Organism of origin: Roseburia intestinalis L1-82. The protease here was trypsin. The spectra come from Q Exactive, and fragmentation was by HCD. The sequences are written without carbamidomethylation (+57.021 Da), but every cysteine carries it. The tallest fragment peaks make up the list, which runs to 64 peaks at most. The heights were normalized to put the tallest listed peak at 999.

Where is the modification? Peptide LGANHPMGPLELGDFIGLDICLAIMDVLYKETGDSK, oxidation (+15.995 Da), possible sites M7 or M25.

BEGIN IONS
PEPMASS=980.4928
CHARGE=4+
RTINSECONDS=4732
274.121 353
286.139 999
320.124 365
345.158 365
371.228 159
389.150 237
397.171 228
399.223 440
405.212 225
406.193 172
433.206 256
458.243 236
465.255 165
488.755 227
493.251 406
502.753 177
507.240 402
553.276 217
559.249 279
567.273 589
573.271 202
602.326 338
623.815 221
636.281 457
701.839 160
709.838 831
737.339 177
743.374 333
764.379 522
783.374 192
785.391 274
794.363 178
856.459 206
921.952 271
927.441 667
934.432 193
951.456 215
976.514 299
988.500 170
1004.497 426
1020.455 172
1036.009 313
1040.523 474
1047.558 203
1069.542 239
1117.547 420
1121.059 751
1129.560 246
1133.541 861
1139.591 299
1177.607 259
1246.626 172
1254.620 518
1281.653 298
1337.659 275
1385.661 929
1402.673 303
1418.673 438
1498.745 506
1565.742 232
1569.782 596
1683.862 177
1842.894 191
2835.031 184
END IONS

Checked against b14(2+) at 709.838, y20(2+) at 1121.059 and b11 at 1133.541: M7 fits, no fit for M25. LGANHPM[Oxidation]GPLELGDFIGLDICLAIMDVLYKETGDSK, modified at M7.

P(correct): 0.99
Annotation: y4 406.193, y5 +T 507.240, y6 +E 636.281, y7 +K 764.379, y8 +Y 927.441, y9 +L 1040.523, y10 +V 1139.591, y11 +D 1254.620, y12 +M 1385.661, y13 +I 1498.745, y14 +A 1569.782, y14(2+) 785.391, y16 +CL 1842.894, y16(2+) 921.952, y18(2+) +DI 1036.009, y20(2+) +GL 1121.059, y21(2+) +I 1177.607, b5 493.251, b7 +PM[Oxidation] 737.339, b8 +G 794.363, b10 +PL 1004.497, b10(2+) 502.753, b11 +E 1133.541, b11(2+) 567.273, b12 +L 1246.626, b12(2+) 623.815, b14 +GD 1418.673, b14(2+) 709.838, b15 +F 1565.742, b15(2+) 783.374, b11-CH4SO 1069.542, a5 465.255, internal IC 274.121, internal LGD 286.139, internal GDF 320.124, internal CLA 345.158, internal DIC 389.150, internal IGLD 399.223, internal LGDF 433.206, internal ICLA 458.243